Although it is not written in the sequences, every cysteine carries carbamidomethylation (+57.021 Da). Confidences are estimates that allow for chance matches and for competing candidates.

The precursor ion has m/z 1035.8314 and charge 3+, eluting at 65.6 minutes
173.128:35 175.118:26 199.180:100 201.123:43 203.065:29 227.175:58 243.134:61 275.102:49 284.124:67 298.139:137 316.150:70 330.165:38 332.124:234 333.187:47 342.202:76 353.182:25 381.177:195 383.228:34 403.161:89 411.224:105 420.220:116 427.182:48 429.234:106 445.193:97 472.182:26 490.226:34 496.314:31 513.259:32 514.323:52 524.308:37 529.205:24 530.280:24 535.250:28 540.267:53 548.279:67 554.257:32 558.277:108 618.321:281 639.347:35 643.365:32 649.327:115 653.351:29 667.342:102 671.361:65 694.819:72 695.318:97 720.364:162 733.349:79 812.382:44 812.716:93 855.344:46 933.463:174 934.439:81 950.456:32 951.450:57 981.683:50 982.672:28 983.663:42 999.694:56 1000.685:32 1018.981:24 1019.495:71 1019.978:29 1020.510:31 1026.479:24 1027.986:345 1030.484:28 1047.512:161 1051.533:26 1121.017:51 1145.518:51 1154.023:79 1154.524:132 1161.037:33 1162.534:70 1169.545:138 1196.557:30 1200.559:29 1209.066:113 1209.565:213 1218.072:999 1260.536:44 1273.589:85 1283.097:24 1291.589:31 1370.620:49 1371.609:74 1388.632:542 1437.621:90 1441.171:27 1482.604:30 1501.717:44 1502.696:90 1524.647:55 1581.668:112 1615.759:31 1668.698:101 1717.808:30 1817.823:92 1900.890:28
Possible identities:
  LLDSLEPPGEPGPSTNIPENDTVDGREEK, near certain
Mods: none; Elemental formula: C131H209N35O52; Calculated monoisotopic mass: 3104.4786 Da; Intensity explained: 59%; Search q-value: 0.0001; Source protein: Protein TFG (TFG, Q92734); Protein's organism: Homo sapiens
Assigned peaks: 173.128 int SL-CO; 199.180 a2; 201.123 int SL; 203.065 int DS; 227.175 b2; 243.134 int LE; 284.124 int PGE; 298.139 int LDS-H2O; 316.150 int LDS; 330.165 int SLE; 342.202 b3; 381.177 int EPPG; 411.224 b4-H2O; 429.234 b4; 445.193 int DSLE; 524.308 b5-H2O; 535.250 int PPGEPG; 554.257 int PGPSTN; 618.321 y5; 643.365 a6; 653.351 b6-H2O; 671.361 b6; 694.819 y12²⁺; 695.318 y12²⁺ 13C; 733.349 y6; 933.463 y8; 1018.981 y19-H2O²⁺; 1027.986 y19²⁺; 1030.484 y9-H2O; 1051.533 b10; 1121.017 y21²⁺; 1145.518 y10-NH3; 1161.037 y22-NH3²⁺; 1162.534 y10; 1169.545 y22²⁺; 1209.066 y23-H2O²⁺; 1209.565 y23-NH3²⁺; 1218.072 y23²⁺; 1370.620 y12-H2O; 1371.609 y12-NH3; 1388.632 y12; 1501.717 y13; 1615.759 y14; 1900.890 y17

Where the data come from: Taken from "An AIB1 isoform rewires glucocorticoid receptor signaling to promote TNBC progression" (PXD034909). Species of origin: Homo sapiens. Recorded for this sample: strain: HEK-293T; material: cells; genotype: transient overexpression of murine AIB1 exon 5 skipped isoform (AIB1∆5); time: 24 h after transfection; treatment: pull-down with anti-AIB1 antibody; extract: AIB1 immunoprecipitate. Proteins were subjected to digestion with trypsin. Precursors were fragmented using HCD; instrument: Orbitrap Fusion Lumos.